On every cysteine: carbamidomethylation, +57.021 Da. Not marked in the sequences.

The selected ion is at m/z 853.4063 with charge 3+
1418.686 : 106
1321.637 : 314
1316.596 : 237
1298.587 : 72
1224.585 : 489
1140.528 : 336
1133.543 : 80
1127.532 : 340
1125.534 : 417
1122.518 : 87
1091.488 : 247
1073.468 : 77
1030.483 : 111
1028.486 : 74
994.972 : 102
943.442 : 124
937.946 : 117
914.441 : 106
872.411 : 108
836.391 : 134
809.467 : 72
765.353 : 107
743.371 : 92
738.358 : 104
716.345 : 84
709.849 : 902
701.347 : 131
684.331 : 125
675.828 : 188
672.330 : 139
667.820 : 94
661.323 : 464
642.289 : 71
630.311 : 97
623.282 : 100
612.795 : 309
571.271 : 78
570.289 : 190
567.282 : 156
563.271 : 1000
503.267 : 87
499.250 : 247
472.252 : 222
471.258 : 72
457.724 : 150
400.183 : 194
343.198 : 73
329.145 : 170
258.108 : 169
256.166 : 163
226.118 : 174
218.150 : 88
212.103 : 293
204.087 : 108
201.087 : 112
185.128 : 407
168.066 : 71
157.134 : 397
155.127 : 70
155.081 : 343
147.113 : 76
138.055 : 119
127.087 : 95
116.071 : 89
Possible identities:
1. AEGAAVAGGPGSSAGPPPPSAEAAEPEAR, probability 0.99
Modified residues: none
Theoretical neutral mass: 2557.2045 Da
Bonds covered: 18 of 28
Neutral mass: 2557.197 Da
Order not fixed by the main ion series: A1-E2, P10-A14, A24-E25, P26-R29
Peak identities:
1418.686 : 106 y14+
1321.637 : 314 y13+
1316.596 : 237 ?
1298.587 : 72 ?
1224.585 : 489 y12+
1140.528 : 336 b15+
1133.543 : 80 ?
1127.532 : 340 y11+
1125.534 : 417 ?
1122.518 : 87 b15-H2O+
1091.488 : 247 ?
1073.468 : 77 ?
1030.483 : 111 y10+
1028.486 : 74 ?
994.972 : 102 y22++
943.442 : 124 y9+
937.946 : 117 y20++
914.441 : 106 ?
872.411 : 108 y8+
836.391 : 134 ?
809.467 : 72 ?
765.353 : 107 ?
743.371 : 92 y7+
738.358 : 104 y15++
716.345 : 84 ?
709.849 : 902 y14++
701.347 : 131 ?
684.331 : 125 b9+
675.828 : 188 ?
672.330 : 139 y6+
667.820 : 94 ?
661.323 : 464 y13++
642.289 : 71 ?
630.311 : 97 ?
623.282 : 100 ?
612.795 : 309 y12++
571.271 : 78 ?
570.289 : 190 b7+
567.282 : 156 ?
563.271 : 1000 ?
503.267 : 87 ?
499.250 : 247 b6+
472.252 : 222 y4+
471.258 : 72 a6+
457.724 : 150 ?
400.183 : 194 b5+
343.198 : 73 ?
329.145 : 170 b4+
258.108 : 169 b3+
256.166 : 163 ?
226.118 : 174 internal-AGP
218.150 : 88 ?
212.103 : 293 internal-GGP
204.087 : 108 ?
201.087 : 112 b2+
185.128 : 407 ?
168.066 : 71 ?
157.134 : 397 ?
155.127 : 70 ?
155.081 : 343 internal-GP
147.113 : 76 ?
138.055 : 119 ?
127.087 : 95 internal-GP-CO
116.071 : 89 ?

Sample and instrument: The sample under study is from Homo sapiens. Conditions of this sample: material: cells; strain: 143B.TK- and its rho0 derivative (mixed); method: SILAC labelling, Q Exactive; silac mix: rho0 cells versus parental 143B.TK- cells. Proteins were digested with trypsin. Method used for fragmentation: HCD.